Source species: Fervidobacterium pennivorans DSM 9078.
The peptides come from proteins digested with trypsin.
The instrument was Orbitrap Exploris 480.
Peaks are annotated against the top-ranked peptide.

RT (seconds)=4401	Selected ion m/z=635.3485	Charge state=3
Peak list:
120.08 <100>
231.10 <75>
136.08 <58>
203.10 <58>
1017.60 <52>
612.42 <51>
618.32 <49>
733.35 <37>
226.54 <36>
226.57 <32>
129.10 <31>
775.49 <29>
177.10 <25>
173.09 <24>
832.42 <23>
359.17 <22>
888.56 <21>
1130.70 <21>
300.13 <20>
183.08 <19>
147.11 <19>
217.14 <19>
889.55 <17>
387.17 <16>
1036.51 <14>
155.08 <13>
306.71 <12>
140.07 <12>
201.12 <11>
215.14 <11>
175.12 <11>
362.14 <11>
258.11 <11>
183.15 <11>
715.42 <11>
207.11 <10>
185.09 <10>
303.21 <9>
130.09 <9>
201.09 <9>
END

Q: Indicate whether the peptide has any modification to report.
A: None.

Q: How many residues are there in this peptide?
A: Number of residues: 17.

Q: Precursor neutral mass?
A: The neutral mass is 1903.024 Da, from (m/z − 1.00728) × 3.

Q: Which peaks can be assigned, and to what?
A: 147.11 y1, 612.42 y5, 306.71 y5^2, 775.49 y6, 888.56 y7, 1017.60 y8, 1130.70 y9, 715.42 y13^2, 231.10 b2, 362.14 b3, 129.10 y1-H2O, 130.09 y1-NH3, 203.10 a2, 300.13 internal-GGNA, 136.08 imm. Y

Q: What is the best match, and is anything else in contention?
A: TEMIGGNAIELYPIVRK
Est. probability: 0.99
Could also be: n/a

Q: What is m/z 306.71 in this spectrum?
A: m/z 306.71 is identified as y5^2, representing the last 5 residues (PIVRK), charge 2+.

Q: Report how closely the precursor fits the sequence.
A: The computed m/z is 635.3485; the error is therefore 0.0 ppm.

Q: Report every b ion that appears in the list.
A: b2 and b3.

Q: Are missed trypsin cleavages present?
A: 1: after R16.